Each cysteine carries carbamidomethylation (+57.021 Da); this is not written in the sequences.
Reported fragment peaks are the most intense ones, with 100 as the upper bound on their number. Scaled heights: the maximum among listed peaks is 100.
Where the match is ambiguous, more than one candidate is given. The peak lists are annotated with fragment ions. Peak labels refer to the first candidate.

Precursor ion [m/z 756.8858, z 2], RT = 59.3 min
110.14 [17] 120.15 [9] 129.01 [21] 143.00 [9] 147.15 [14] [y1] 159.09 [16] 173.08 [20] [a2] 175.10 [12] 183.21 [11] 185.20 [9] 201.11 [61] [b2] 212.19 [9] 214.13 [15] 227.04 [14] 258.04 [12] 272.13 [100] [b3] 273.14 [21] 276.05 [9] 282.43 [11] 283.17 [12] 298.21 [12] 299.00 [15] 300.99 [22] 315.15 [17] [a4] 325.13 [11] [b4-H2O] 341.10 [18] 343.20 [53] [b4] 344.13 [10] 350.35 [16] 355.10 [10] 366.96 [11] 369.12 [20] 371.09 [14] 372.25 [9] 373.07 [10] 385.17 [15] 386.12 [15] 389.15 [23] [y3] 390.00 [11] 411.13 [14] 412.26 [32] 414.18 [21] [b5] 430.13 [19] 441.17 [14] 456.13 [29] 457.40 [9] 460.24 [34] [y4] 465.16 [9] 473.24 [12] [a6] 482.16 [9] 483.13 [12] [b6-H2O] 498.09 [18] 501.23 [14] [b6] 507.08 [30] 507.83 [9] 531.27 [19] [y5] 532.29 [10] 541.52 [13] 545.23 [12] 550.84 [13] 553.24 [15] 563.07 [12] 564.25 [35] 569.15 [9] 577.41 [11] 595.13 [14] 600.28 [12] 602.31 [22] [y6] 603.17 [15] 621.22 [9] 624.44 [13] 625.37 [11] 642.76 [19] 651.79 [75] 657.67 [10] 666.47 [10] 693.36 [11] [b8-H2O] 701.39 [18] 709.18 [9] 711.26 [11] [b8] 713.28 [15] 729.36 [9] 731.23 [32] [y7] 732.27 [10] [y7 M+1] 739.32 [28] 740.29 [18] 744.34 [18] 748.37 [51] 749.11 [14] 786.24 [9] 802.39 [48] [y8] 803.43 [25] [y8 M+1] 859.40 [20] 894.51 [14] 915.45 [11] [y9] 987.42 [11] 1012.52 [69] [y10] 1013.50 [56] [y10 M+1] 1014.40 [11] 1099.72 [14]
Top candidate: AEAAASPIAEAAANQK
Probability correct: 0.99
Modifications: none
Molecular formula: C63H105N19O24
Monoisotopic mass: 1511.7580 Da
Error: -0.6 ppm
Backbone bonds with an ion: 13 of 15
Source protein: Coiled-coil domain-containing protein 8 homolog (Ccdc8, D3YZV8)
Protein positions: 408-423
Protein's organism: Mus musculus

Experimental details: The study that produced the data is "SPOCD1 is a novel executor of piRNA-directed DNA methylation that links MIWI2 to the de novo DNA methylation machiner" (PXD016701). Sample: Mus musculus. Sample details: material: foetal testis; time: embryonic day 16.5; genotype: wild type; treatment: benzonase; extract: anti-HA immunoprecipitation. Protease for the digest: trypsin. The mass spectrometer used was Orbitrap Fusion Lumos, with HCD as the fragmentation method. Expect fragment mass errors of up to 0.5 m/z.